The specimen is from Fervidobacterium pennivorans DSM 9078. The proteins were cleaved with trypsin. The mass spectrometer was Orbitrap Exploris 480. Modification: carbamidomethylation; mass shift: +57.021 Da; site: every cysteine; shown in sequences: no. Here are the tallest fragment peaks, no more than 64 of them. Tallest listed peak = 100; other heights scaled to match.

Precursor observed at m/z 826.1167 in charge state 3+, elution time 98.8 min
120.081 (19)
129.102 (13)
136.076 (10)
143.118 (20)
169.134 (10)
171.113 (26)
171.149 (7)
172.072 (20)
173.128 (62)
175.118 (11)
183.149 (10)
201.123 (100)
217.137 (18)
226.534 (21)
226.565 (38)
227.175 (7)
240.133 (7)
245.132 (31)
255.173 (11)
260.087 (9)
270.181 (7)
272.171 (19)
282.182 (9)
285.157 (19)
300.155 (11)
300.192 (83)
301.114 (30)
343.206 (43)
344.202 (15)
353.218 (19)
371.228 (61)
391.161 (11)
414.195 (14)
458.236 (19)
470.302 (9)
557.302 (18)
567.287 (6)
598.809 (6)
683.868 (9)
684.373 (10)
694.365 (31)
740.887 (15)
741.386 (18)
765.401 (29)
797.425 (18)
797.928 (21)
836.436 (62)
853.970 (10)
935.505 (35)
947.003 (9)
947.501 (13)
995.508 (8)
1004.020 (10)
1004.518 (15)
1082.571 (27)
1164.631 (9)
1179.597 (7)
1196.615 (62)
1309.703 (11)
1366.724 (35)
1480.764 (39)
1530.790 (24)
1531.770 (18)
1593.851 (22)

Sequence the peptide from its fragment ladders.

With m/z 826.1167 and charge 3+, the precursor has a neutral mass of 2475.328 Da.

The y ladder begins at 19.018 (water plus a proton) and is read from the C-terminus:
y1 175.118: +156.100 = R
y2 272.171: +97.053 = P
y3 343.206: +71.035 = A
y4 458.236: +115.030 = D
y5 557.302: +99.066 = V
y6 694.365: +137.063 = H
y7 765.401: +71.036 = A
y8 836.436: +71.035 = A
y9 935.505: +99.069 = V
y10 1082.571: +147.066 = F
y11 1196.615: +114.044 = N
y12 1309.703: +113.088 = L/I
y13 1366.724: +57.021 = G
y14 1480.764: +114.040 = N
y15 1593.851: +113.087 = L/I
Remaining mass between the last y ion and MH+: 882.48 = residues left unassigned

b ladder (N-terminus first), start = proton (1.007):
b2 201.123: +200.116 = a gap that may be L/I + S, or T + V (this step gives no order)
b3 300.192: +99.069 = V
b4 371.228: +71.036 = A
b5 470.302: +99.074 = V

Between the cleavages of b 470.302 and y 1593.851, by the precursor mass: 413.19 = residues left unassigned

These singly charged ions give only part of the sequence: [gap 200.116]VAV[gap 413.19]LNGLNFVAAHVDAPR. Any L could be I.

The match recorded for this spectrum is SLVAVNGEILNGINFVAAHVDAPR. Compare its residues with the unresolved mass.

200.116 = SL (calculated 200.116)
413.19 = NGEI (calculated 413.191)
Its calculated mass is 2475.323 Da, and the precursor gives 2475.328.

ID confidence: near certain, 99%
Peaks accounted for:
201.12 b2
300.19 b3
173.13 a2
836.44 y8
1196.62 y11
371.23 b4
343.21 y3
1480.76 y14
935.51 y9
1366.72 y13
694.37 y6
301.11 internal NGE
765.40 y7
1082.57 y10
171.11 internal VA
1593.85 y15
797.93 y15²⁺ isotope
143.12 internal VA-CO
172.07 internal NG
120.08 Imm-F
353.22 b4-H2O
458.24 y4
285.16 internal AVN
272.17 y2
741.39 y14²⁺ isotope
557.30 y5
797.43 y15²⁺
740.89 y14²⁺
1004.52 y19²⁺ isotope
414.20 internal NGEI
947.50 y18²⁺ isotope
1309.70 y12
300.16 internal GEI
175.12 y1
853.97 y16²⁺
684.37 y13²⁺ isotope
1004.02 y19²⁺
683.87 y13²⁺
470.30 b5
282.18 b3-H2O
947.00 y18²⁺
995.51 y19-NH3²⁺
227.18 internal IL
270.18 internal VAV
1179.60 y11-NH3
598.81 y11²⁺